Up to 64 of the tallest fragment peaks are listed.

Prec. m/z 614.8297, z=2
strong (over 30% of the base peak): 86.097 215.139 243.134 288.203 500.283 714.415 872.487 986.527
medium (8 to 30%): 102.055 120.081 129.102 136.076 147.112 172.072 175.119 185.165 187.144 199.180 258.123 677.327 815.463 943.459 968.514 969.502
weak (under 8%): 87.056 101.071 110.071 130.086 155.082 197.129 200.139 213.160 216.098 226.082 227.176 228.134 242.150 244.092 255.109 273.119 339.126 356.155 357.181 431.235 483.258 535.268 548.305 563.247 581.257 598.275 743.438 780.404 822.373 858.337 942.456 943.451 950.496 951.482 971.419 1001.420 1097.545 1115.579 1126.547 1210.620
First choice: LENGTTIPDLR (99%)
Mods: none; Chemical formula: C52H89N15O19; Theoretical neutral mass: 1227.6459 Da; Matched intensity: 70%; Bond coverage: 8 of 10; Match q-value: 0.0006; Neutral mass: 1227.645 Da; Stretches of unproven order: T6-I7, P8-D9
Explained peaks: 86.10 (imm(L/I)); 87.06 (imm(N)); 102.06 (imm(E)); 172.07 (internal-NG); 175.12 (y1); 215.14 (a2); 216.10 (internal-EN-CO); 226.08 (internal-EN-H2O); 243.13 (b2); 244.09 (internal-EN); 255.11 (internal-NGT-H2O); 273.12 (internal-NGT); 288.20 (y2); 357.18 (b3); 483.26 (y4-NH3); 500.28 (y4); 714.42 (y6); 815.46 (y7); 872.49 (y8); 968.51 (y9-H2O); 969.50 (y9-NH3); 986.53 (y9); 1115.58 (y10)

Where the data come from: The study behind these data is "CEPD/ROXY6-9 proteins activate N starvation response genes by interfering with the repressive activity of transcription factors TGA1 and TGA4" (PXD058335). Organism: Arabidopsis thaliana. Sample conditions: strain: Col-0; material: root; treatment: biotin 150 µM, 1 h; extract: streptavidin pull-down of biotinylated proteins. Protein digestion was performed with trypsin. Instrument used: Q Exactive HF. Fragments with a clear isotope pattern were recalculated as singly charged ions.